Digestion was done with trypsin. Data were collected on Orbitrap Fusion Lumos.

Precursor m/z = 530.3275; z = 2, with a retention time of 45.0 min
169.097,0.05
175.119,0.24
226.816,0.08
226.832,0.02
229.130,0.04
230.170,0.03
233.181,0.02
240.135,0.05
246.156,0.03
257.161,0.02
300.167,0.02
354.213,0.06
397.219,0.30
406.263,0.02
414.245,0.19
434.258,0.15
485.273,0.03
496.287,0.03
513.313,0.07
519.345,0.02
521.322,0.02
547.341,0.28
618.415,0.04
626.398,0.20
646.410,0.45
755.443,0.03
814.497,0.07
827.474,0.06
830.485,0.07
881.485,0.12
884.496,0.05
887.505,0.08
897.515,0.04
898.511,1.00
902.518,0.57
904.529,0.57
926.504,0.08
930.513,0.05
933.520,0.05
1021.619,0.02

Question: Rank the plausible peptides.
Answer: [TMTpro]-EIVPAAR
Probability correct: 95%
Lower-ranked matches: none

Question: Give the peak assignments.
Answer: 646.410 = b3, 397.219 = y4-NH3, 547.341 = b2, 175.119 = y1, 626.398 = y6, 414.245 = y4, 434.258 = b1, 814.497 = b5, 513.313 = y5, 240.135 = int. PAA, 169.097 = int. PA, 229.130 = y2-NH3, 618.415 = a3, 496.287 = y5-NH3, 246.156 = y2, 257.161 = y5^2, 406.263 = a1, 519.345 = a2, 300.167 = y3-NH3, 521.322 = parent-H2O^2

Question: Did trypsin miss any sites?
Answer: Missed cleavages: none.

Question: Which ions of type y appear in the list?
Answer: y1, y2, y4, y5 and y6.

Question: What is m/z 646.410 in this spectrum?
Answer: That's b3 at m/z 646.410, in other words the first 3 residues (EIV), charge 1+.